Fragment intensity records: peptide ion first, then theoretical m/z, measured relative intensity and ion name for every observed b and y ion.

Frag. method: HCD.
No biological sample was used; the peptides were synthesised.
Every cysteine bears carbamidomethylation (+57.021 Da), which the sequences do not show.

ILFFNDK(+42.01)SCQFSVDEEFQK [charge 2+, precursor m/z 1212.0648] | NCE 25
147.11 <6.0> <y1>
227.18 <26.0> <b2>
275.17 <17.0> <y2>
374.24 <33.0> <b3>
422.24 <40.0> <y3>
551.28 <27.0> <y4>
635.36 <7.0> <b5>
680.33 <24.0> <y5>
750.38 <19.0> <b6>
795.35 <100.0> <y6>
837.38 <6.0> <y13²⁺>
894.42 <25.0> <y7>
920.49 <25.0> <b7>
951.91 <14.0> <y15²⁺>
981.45 <90.0> <y8>
1007.52 <12.0> <b8>
1025.45 <52.0> <y16²⁺>
1098.98 <81.0> <y17²⁺>
1128.52 <45.0> <y9>
1155.52 <5.0> <y18²⁺>
1256.58 <26.0> <y10>
1295.61 <23.0> <b10>
1416.61 <42.0> <y11>
1442.68 <26.0> <b11>
1503.64 <73.0> <y12>
1628.78 <5.0> <b13>
1673.75 <22.0> <y13>
1788.77 <13.0> <y14>
1902.82 <7.0> <y15>

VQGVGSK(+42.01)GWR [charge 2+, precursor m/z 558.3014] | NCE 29
175.12 <3.0> <y1>
228.13 <31.0> <b2>
285.16 <18.0> <b3>
361.20 <1.0> <y2>
366.69 <3.0> <y6²⁺>
384.22 <2.0> <b4>
416.23 <2.0> <y7²⁺>
418.22 <6.0> <y3>
508.77 <5.0> <y9²⁺>
588.33 <4.0> <y4>
675.36 <5.0> <y5>
732.38 <43.0> <y6>
831.45 <8.0> <y7>
888.47 <100.0> <y8>
1016.53 <3.0> <y9>

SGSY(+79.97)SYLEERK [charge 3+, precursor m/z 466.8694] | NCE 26
145.06 <19.0> <b2>
147.11 <7.0> <y1>
152.11 <5.0> <y2²⁺>
216.63 <2.0> <y3²⁺>
232.09 <3.0> <b3>
281.15 <3.0> <y4²⁺>
303.21 <8.0> <y2>
337.70 <12.0> <y5²⁺>
432.26 <22.0> <y3>
462.74 <7.0> <y7²⁺>
475.12 <4.0> <b4>
561.30 <64.0> <y4>
562.15 <6.0> <b5>
584.26 <26.0> <y8²⁺>
626.75 <2.0> <b10²⁺>
627.77 <93.0> <y9²⁺>
656.28 <100.0> <y10²⁺>
674.38 <27.0> <y5>
725.22 <9.0> <b6>
837.45 <6.0> <y6>
838.30 <2.0> <b7>
924.48 <7.0> <y7>

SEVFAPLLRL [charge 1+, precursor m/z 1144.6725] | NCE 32
217.08 <24.7> <b2>
288.20 <11.1> <y2>
316.15 <53.1> <b3>
401.29 <8.6> <y3>
463.22 <27.1> <b4>
534.26 <30.9> <b5>
611.42 <37.0> <y5>
631.31 <13.6> <b6>
682.46 <21.0> <y6>
744.39 <9.9> <b7>
829.53 <9.9> <y7>
857.48 <7.4> <b8>
928.60 <100.0> <y8>
1013.58 <42.0> <b9>

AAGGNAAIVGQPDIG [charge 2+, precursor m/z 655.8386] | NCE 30
143.08 <3.0> <b2>
189.12 <20.0> <y2>
257.12 <3.0> <b4>
371.17 <9.0> <b5>
401.20 <100.0> <y4>
442.20 <14.0> <b6>
513.24 <15.0> <b7>
586.28 <3.0> <y6>
626.33 <27.0> <b8>
685.35 <9.0> <y7>
725.39 <22.0> <b9>
782.42 <7.0> <b10>
910.47 <22.0> <b11>
1122.55 <7.0> <b13>

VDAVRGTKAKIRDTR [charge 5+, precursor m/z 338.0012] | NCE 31
175.12 <36.0> <y1>
215.10 <4.0> <b2>
276.17 <100.0> <y2>
287.18 <2.0> <y7³⁺>
330.69 <9.0> <y5²⁺>
391.19 <3.0> <y3>
394.74 <13.0> <y6²⁺>
414.24 <8.0> <b8²⁺>
430.26 <46.0> <y7²⁺>
434.60 <10.0> <y11³⁺>
449.76 <3.0> <b9²⁺>
467.62 <52.0> <y12³⁺>
470.94 <6.0> <b13³⁺>
491.30 <24.0> <y13³⁺>
494.31 <8.0> <y8²⁺>
573.34 <7.0> <y10²⁺>

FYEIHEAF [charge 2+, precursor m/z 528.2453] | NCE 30
166.09 <46.0> <y1>
237.12 <9.0> <y2>
311.14 <43.0> <b2>
410.19 <17.0> <b6²⁺>
440.18 <14.0> <b3>
445.71 <6.0> <b7²⁺>
454.71 <8.0> <y7²⁺>
503.22 <61.0> <y4>
616.31 <27.0> <y5>
690.32 <12.0> <b5>
745.35 <100.0> <y6>
819.37 <14.0> <b6>
890.40 <25.0> <b7>
908.41 <57.0> <y7>

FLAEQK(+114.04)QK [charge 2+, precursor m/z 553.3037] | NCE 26
147.11 <4.0> <y1>
261.16 <37.0> <b2>
275.17 <3.0> <y2>
332.20 <8.0> <b3>
423.23 <13.0> <y6²⁺>
461.24 <3.0> <b4>
479.77 <10.0> <y7²⁺>
517.31 <9.0> <y3>
645.37 <14.0> <y4>
774.41 <25.0> <y5>
831.44 <2.0> <b6>
845.45 <100.0> <y6>
958.53 <8.0> <y7>
959.49 <5.0> <b7>

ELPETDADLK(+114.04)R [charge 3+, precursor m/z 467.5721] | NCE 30
175.12 <23.0> <y1>
209.13 <1.0> <y2²⁺>
243.13 <15.0> <b2>
265.67 <8.0> <y3²⁺>
323.19 <3.0> <y4²⁺>
358.71 <4.0> <y5²⁺>
416.22 <3.0> <y6²⁺>
417.26 <32.0> <y2>
466.74 <6.0> <y7²⁺>
530.34 <32.0> <y3>
531.26 <2.0> <y8²⁺>
579.79 <100.0> <y9²⁺>
636.33 <2.0> <y10²⁺>
645.37 <27.0> <y4>
716.40 <27.0> <y5>
831.43 <20.0> <y6>
932.48 <58.0> <y7>
984.45 <2.0> <b9>
1061.52 <22.0> <y8>

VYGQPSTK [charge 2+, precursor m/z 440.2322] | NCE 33
147.11 <15.0> <y1>
248.16 <15.0> <y2>
263.14 <9.0> <b2>
335.19 <7.0> <y3>
432.25 <100.0> <y4>
560.30 <3.0> <y5>
617.33 <54.0> <y6>
780.39 <37.0> <y7>

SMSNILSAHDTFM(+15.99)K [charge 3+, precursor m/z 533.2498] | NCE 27
147.11 <6.0> <y1>
219.08 <17.0> <b2>
294.15 <4.0> <y2>
306.11 <3.0> <b3>
397.68 <3.0> <y6²⁺>
433.20 <3.0> <y7²⁺>
476.71 <10.0> <y8²⁺>
533.26 <55.0> <y9²⁺>
542.26 <4.0> <y4>
589.80 <11.0> <y10²⁺>
646.82 <16.0> <y11²⁺>
657.29 <4.0> <y5>
690.33 <100.0> <y12²⁺>
755.86 <3.0> <y13²⁺>
794.35 <5.0> <y6>
865.39 <5.0> <y7>
952.42 <21.0> <y8>
1065.50 <12.0> <y9>

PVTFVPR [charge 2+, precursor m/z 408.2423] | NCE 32
175.12 <12.0> <y1>
197.13 <24.0> <b2>
272.17 <12.0> <y2>
298.18 <5.0> <b3>
371.24 <7.0> <y3>
518.31 <17.0> <y4>
544.31 <1.0> <b5>
619.36 <100.0> <y5>
718.42 <30.0> <y6>

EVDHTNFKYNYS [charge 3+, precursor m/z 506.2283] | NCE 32
106.05 <100.0> <y1>
229.12 <2.4> <b2>
269.11 <19.5> <y2>
468.22 <7.3> <y7²⁺>
481.20 <8.5> <b4>
546.22 <12.2> <y4>
567.76 <6.1> <b9²⁺>
582.25 <4.9> <b5>
587.27 <6.1> <y9²⁺>
624.79 <11.0> <b10²⁺>
644.78 <3.7> <y10²⁺>
674.31 <14.6> <y5>
696.29 <8.5> <b6>
843.36 <30.5> <b7>
971.46 <3.7> <b8>